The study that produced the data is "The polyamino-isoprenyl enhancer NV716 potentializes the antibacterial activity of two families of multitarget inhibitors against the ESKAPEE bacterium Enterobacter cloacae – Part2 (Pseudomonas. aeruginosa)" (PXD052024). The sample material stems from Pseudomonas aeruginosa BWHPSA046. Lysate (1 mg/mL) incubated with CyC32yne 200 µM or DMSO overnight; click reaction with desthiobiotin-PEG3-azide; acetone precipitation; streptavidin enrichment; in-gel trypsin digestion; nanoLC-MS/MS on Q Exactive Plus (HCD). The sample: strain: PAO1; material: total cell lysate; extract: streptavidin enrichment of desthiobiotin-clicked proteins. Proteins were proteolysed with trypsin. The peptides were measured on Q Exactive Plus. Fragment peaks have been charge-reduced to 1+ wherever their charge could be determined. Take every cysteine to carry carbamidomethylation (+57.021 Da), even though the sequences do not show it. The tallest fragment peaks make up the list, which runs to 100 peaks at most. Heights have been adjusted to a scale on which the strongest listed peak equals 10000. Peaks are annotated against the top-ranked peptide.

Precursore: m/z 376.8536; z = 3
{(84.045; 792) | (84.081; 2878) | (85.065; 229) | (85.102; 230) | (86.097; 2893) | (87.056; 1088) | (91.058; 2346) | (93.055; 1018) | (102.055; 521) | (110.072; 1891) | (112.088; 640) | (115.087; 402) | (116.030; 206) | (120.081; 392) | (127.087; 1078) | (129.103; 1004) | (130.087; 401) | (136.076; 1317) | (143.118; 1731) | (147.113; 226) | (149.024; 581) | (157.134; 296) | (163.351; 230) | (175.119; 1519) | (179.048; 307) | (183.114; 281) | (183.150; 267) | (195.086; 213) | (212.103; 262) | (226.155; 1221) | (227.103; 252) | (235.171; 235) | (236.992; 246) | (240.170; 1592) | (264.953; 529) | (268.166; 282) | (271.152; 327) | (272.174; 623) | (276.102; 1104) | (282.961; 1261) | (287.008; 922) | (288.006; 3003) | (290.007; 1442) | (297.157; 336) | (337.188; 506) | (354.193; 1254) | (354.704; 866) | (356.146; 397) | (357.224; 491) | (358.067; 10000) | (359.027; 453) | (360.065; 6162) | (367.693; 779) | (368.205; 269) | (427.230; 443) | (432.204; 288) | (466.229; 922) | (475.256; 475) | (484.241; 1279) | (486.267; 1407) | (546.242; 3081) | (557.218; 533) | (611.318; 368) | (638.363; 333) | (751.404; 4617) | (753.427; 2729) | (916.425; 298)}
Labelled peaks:
y1 +C	179.05
y2 +P	276.10
y3 +R	432.20
y4 +N	546.24
b2 +KP	226.16
b4 +EE	484.24
b7++ +VNR	427.23
b3-H2O	337.19
b4-H2O	466.23
Imm-E-H2O	84.05
Imm-K-NH3	84.08
Imm-N	87.06
Imm-E	102.06
Imm-R-NH3	112.09
Ranking:
#1 KPEEVNRPC [good]
Formula: C46H77N15O16S
Theoretical neutral mass: 1127.5393 Da
Precursor error: -0.3 ppm
Bonds covered: 6 of 8
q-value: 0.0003
Protein: Anthraniloyl-CoA anthraniloyltransferase (pqsD, P20582)
Protein's organism: Pseudomonas aeruginosa
Neutral mass: 1127.539 Da
Order not fixed by the main ion series: K1-P2